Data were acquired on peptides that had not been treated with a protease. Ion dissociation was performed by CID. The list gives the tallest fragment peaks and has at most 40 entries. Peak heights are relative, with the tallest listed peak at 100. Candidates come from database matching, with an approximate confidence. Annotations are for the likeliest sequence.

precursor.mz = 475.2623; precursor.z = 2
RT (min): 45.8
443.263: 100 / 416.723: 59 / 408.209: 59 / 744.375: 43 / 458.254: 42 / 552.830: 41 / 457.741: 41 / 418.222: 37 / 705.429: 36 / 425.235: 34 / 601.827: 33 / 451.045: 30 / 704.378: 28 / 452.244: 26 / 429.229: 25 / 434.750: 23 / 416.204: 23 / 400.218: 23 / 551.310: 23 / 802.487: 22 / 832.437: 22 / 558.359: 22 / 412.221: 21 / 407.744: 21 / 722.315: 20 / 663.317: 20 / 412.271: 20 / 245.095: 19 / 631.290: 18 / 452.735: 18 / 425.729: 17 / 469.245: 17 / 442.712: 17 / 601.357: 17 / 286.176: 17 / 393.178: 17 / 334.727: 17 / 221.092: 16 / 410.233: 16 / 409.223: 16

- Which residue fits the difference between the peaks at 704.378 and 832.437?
  Between the peaks lies a gap of 128.059, matching glutamine (Q), for which the residue mass is 128.059.

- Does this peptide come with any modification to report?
  Yes, specifically oxidation on M1.

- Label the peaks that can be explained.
  558.359 y5; 705.429 y6; 802.487 y7; 245.095 b2; 704.378 b6; 832.437 b7; 416.723 b7²⁺; 408.209 b7-NH3²⁺; 443.263 parent-CH4SO²⁺

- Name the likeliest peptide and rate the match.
  1. M[Oxidation]PFKLAQV: firm

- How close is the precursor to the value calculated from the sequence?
  Referenced to the computed m/z of 475.2624, the error is -0.2 ppm.